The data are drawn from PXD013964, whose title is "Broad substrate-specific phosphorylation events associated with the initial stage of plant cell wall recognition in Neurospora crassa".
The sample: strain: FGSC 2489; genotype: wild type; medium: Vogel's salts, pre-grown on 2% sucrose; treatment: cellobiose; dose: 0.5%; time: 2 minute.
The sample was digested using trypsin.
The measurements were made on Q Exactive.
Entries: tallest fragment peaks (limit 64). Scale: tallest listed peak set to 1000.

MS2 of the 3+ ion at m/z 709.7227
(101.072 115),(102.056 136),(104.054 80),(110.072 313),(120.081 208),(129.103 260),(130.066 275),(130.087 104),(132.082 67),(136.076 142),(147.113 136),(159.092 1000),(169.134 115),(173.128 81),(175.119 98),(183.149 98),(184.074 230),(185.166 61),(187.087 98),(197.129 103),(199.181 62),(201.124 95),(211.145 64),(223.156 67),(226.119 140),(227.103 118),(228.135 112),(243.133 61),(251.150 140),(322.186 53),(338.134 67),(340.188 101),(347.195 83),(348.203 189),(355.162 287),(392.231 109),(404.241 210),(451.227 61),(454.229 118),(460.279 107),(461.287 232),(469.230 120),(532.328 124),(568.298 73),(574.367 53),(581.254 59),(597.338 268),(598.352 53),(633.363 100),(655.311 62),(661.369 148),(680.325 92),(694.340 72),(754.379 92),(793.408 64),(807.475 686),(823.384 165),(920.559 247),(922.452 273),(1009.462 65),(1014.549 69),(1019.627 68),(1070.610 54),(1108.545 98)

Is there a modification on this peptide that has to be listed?
No modifications to list.

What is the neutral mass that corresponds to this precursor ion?
It comes to 2126.146 Da, via (m/z − 1.00728) × 3.

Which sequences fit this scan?
* VPQEPELEWVLPLHLAEK, probability 0.99

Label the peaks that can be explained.
imm Q at 101.07; imm E at 102.06; imm H at 110.07; y1-H2O at 129.10; y2-NH3++ at 130.07; y1-NH3 at 130.09; y1 at 147.11; imm W at 159.09; a2 at 169.13; internal-LP-CO at 183.15; b2 at 197.13; internal-LP at 211.15; internal-LH-CO at 223.16; internal-PQ at 226.12; internal-EP at 227.10; internal-EL at 243.13; internal-LH at 251.15; internal-HLA at 322.19; internal-PEL at 340.19; y3 at 347.20; internal-PLH at 348.20; internal-PQE at 355.16; y7++ at 404.24; b4 at 454.23; y4 at 460.28; internal-LPLH at 461.29; internal-EPEL at 469.23; internal-PLHLA at 532.33; internal-PQEPE at 581.25; y5 at 597.34; internal-PELEW at 655.31; internal-PLHLAE at 661.37; b6 at 680.33; internal-PQEPEL at 694.34; internal-PELEWV at 754.38; b7 at 793.41; y7 at 807.48; y8 at 920.56; b8 at 922.45; y17++ at 1014.55; y9 at 1019.63; b9 at 1108.55

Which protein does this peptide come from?
Probable tRNA-splicing endonuclease subunit tsp-1 (tsp-1, Q7RY78), residues 137 to 154.

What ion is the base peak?
m/z 159.092 is identified as imm W, representing the immonium ion of tryptophan.